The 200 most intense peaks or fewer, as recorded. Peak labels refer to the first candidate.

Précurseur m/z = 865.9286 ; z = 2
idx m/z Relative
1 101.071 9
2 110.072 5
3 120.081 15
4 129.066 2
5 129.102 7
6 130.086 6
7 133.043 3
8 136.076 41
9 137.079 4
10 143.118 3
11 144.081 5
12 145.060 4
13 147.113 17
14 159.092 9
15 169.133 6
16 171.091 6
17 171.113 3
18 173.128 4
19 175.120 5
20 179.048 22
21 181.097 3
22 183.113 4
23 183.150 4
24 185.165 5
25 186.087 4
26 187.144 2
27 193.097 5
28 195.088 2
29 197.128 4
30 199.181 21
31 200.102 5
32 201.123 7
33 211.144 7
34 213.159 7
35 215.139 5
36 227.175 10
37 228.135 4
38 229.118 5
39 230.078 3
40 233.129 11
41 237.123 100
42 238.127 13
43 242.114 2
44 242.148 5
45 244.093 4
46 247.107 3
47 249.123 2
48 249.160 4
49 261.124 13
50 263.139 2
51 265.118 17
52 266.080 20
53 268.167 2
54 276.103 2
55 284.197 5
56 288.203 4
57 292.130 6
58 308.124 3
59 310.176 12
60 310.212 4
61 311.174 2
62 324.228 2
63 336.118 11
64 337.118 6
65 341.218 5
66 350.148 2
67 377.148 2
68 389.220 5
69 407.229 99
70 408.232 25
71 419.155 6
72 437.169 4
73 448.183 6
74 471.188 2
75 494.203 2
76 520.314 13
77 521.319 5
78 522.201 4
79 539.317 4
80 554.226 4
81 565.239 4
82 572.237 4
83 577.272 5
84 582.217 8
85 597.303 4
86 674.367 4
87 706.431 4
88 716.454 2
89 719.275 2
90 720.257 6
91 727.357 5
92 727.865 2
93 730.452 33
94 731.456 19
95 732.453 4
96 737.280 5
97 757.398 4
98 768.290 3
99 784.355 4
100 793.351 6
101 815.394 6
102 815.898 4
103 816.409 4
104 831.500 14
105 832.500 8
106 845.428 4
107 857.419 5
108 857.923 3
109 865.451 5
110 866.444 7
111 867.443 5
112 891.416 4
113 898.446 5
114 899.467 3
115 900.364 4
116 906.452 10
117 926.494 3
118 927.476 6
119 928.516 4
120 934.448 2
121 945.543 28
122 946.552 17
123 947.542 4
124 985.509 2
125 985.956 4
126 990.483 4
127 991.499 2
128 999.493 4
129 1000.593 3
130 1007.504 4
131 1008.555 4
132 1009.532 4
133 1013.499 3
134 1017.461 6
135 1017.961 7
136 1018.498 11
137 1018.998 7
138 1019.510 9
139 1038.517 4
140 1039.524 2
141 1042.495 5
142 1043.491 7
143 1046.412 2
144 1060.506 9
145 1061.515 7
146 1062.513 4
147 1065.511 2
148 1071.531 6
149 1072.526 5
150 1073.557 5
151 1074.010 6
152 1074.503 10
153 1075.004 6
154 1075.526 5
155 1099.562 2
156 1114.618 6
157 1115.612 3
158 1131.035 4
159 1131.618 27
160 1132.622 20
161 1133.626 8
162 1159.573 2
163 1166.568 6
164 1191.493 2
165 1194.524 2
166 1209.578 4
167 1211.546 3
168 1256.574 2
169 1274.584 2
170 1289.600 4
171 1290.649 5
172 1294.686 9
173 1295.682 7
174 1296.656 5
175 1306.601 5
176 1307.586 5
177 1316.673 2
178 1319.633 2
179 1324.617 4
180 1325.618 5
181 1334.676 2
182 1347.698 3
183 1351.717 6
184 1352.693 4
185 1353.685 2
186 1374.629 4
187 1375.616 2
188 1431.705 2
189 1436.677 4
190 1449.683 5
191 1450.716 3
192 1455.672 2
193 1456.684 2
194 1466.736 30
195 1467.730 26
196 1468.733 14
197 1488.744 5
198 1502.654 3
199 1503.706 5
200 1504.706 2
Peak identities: 147.113 (y1 +K), 310.176 (y2 +Y), 407.229 (y3 +P), 520.314 (y4 +L), 730.452 (y6 +PL), 831.500 (y7 +T), 945.543 (y8 +N), 1131.618 (y9 +W), 1294.686 (y10 +Y), 1351.717 (y11 +G), 1466.736 (y12 +N(+0.98)), 815.394 (y13++ +Y), 265.118 (b2 +TY), 437.169 (b4 +N(+0.98)G), 900.364 (b7 +YWN), 1211.546 (b10 +TPL), 1324.617 (b11 +L), 129.102 (y1-H2O), 130.086 (y1-NH3), 389.220 (y3-H2O), 928.516 (y8-NH3), 1334.676 (y11-NH3), 247.107 (b2-H2O), 419.155 (b4-H2O), 582.217 (b5-H2O), 768.290 (b6-H2O), 1194.524 (b10-NH3), 1306.601 (b11-H2O), 1307.586 (b11-NH3), 237.123 (a2), 857.419 (p-NH3++), 183.150 (int. PL-CO), 199.181 (int. LL-CO), 211.144 (int. PL), 227.175 (int. LL), 233.129 (int. PY-CO), 261.124 (int. PY), 324.228 (int. PLL), 336.118 (int. YN(+0.98)G), 350.148 (int. YW), 522.201 (int. N(+0.98)GYW), 565.239 (int. YWNT), 136.076 (Y immonium), 159.092 (W immonium), 137.079 (Y immonium isotope), 238.127 (a2 isotope), 337.118 (int. YN(+0.98)G isotope), 408.232 (y3 isotope), 521.319 (y4 isotope), 731.456 (y6 isotope), 732.453 (y6 2nd isotope), 815.898 (y13++ isotope), 832.500 (y7 isotope), 857.923 (p-NH3++ isotope), 946.552 (y8 isotope), 1132.622 (y9 isotope), 1133.626 (y9 2nd isotope), 1295.682 (y10 isotope), 1325.618 (b11 isotope), 1467.730 (y12 isotope), 1468.733 (y12 2nd isotope)
Sequence: TYN(+0.98)GYWNTPLLPYK
Assignment confidence: 99%
Modifications: deamidation on N3
Elemental formula: C84H115N17O23
Precursor error: +4.3 ppm
Intensity explained: 57%
Bonds covered: 12 of 13
Taxon: Homo sapiens
Neutral mass: 1729.843 Da

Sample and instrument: The sample was taken from Homo sapiens. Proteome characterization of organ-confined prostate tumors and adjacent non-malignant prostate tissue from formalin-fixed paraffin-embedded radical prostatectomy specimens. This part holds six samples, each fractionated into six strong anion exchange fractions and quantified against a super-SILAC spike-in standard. FFPE tissue protein extraction, FASP digestion, SAX fractionation into 6 fractions, super-SILAC heavy-labelled spike-in standard; LC-MS/MS on Q Exactive. Experimental condition: material: prostate tissue, FFPE radical prostatectomy; extract: whole cell protein extract, FASP digest; method: super-SILAC spike-in, SAX fractionation, Q Exactive. Enzyme: trypsin. MS2 fragmentation method: HCD.